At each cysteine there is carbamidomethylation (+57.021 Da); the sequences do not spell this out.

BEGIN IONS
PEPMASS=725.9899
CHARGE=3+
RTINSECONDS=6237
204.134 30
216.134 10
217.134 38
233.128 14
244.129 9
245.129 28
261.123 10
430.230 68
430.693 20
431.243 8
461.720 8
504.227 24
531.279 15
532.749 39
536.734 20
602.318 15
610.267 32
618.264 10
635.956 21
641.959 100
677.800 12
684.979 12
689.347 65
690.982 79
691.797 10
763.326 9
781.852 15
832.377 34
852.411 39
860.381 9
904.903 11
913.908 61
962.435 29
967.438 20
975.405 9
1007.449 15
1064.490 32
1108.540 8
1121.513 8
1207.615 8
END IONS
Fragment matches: no assignments
Possible identities: no reliable match
Neutral mass: 2174.948 Da

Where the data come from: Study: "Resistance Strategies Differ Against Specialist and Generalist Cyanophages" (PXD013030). Recorded for this sample: organism: Synechococcus; treatment: cyanophage infection. The digestion used trypsin. Run on Q Exactive, fragmented with HCD.